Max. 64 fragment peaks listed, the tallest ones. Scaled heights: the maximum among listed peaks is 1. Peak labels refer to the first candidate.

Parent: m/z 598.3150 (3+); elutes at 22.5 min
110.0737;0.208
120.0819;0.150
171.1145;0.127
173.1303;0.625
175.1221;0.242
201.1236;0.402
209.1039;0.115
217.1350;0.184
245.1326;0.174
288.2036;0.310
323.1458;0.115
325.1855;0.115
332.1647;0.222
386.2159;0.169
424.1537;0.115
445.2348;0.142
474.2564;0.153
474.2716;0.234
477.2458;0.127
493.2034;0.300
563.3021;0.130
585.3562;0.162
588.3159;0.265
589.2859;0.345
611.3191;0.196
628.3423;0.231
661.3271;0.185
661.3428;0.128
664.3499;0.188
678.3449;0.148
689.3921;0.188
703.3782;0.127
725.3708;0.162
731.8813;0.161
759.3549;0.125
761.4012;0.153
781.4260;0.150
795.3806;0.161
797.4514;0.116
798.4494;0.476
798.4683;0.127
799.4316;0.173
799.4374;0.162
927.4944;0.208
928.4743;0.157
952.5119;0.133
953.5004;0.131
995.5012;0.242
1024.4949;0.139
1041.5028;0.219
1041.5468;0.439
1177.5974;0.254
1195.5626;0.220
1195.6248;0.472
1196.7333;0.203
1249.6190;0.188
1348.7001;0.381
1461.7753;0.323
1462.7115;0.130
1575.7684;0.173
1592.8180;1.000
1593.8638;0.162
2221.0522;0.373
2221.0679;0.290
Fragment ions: 175.12 = y1, 288.20 = y2, 474.27 = y4, 588.32 = y5, 798.45 = y7, 927.49 = y8, 1041.55 = y9, 1249.62 = y11, 1348.70 = y12, 1461.78 = y13, 1592.82 = y14, 201.12 = b2, 332.16 = b3, 995.50 = b9, 781.43 = y7-17, 1024.49 = y9-17, 1575.77 = y14-17, 173.13 = a2, 171.11 = internal-VA, 209.10 = internal-AH, 245.13 = internal-LM, 323.15 = internal-AHN, 325.19 = internal-PLN, 110.07 = imm(H)
Match: SLMLVAHNEPLNGELR
Match confidence: confident
Modified residues: none
Calculated mass: 1791.9302 Da
Intensity explained: 48%
Backbone bonds with an ion: 11 of 15
Neutral mass: 1791.923 Da

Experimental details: Sample organism: Taenia hydatigena. The enzyme used for digestion was trypsin. Instrument of acquisition: TripleTOF 5600.